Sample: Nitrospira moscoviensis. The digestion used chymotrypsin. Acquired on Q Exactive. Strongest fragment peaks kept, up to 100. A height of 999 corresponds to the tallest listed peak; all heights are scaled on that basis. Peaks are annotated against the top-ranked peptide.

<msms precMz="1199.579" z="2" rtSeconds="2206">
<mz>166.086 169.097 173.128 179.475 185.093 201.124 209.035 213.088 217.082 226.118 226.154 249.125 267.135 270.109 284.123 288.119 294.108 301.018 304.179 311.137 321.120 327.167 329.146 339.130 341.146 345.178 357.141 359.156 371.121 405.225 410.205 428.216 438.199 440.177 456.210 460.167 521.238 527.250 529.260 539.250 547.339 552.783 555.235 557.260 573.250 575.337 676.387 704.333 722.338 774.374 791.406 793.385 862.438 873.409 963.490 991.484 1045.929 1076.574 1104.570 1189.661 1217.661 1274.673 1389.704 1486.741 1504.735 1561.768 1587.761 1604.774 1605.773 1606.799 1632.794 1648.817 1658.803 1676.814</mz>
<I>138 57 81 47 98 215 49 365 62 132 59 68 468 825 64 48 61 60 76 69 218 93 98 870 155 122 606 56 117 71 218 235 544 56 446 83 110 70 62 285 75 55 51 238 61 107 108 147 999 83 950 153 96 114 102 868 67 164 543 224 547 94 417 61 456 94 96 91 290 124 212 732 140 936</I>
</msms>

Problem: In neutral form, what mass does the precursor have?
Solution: Neutral mass = 2 × (m/z − 1.00728) = 2397.143 Da.

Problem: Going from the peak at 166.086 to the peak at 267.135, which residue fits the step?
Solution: The peaks are 101.049 apart, matching threonine (T) with residue mass 101.048.

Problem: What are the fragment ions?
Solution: 166.09 y1 +F | 267.14 y2 +T | 722.34 y7 | 793.39 y8 +A | 304.18 b2 +RF | 405.23 b3 +T | 575.34 b5 +GL | 676.39 b6 +T | 791.41 b7 +D | 862.44 b8 +A | 991.48 b9 +E | 1104.57 b10 +I | 1217.66 b11 +L | 1274.67 b12 +G | 1389.70 b13 +D | 1504.74 b14 +D | 1605.77 b15 +T | 1676.81 b16 +A | 249.13 y2-H2O | 704.33 y7-H2O | 774.37 b7-NH3 | 1486.74 b14-H2O | 1587.76 b15-H2O | 1658.80 b16-H2O | 547.34 a5 | 963.49 a9 | 1076.57 a10 | 1189.66 a11 | 1648.82 a16 | 169.10 AP internal | 173.13 VT-CO internal | 185.09 PD-CO internal | 201.12 VT internal | 213.09 PD internal | 217.08 TD internal | 270.11 PDG internal | 284.12 APD internal | 288.12 TDA internal | 341.15 APDG internal | 345.18 GSVT internal | 357.14 PDGS internal | 359.16 DGSV internal | 456.21 PDGSV internal | 557.26 PDGSVT internal

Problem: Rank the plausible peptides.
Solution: RFTGLTDAEILGDDTAPDGSVTF 99%